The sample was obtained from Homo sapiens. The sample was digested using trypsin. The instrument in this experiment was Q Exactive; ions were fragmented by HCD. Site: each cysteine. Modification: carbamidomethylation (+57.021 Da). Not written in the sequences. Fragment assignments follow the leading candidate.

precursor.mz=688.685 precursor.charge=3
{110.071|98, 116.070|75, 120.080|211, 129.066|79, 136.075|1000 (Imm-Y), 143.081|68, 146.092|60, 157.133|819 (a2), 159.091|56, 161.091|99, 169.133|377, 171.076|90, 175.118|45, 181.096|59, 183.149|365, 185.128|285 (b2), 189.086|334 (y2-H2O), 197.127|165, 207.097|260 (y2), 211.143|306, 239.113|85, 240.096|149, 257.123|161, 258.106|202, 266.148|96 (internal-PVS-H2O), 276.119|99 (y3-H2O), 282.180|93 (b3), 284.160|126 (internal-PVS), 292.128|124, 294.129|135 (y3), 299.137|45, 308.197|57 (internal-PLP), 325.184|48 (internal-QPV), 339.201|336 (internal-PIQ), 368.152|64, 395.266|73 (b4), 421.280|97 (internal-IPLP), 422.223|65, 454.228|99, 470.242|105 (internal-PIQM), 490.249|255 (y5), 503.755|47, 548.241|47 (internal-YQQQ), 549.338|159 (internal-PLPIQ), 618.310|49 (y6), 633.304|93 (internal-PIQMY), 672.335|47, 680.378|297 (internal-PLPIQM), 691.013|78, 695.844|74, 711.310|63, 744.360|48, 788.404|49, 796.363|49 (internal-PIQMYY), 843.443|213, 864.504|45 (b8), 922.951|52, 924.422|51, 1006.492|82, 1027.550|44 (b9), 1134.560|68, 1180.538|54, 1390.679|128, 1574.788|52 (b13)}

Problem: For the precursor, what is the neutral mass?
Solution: Taking the proton mass 1.00728 off the m/z and then multiplying by 3 gives 2063.033 Da.

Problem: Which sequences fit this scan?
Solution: AIPLPIQMYYQQQPVSTS
Reliability: 0.99
Other contenders: none

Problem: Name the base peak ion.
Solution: Identity of m/z 136.075: Imm-Y - the immonium ion of tyrosine.

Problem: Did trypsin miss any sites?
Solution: None.

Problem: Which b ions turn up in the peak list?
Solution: b2, b3, b4, b8, b9 and b13.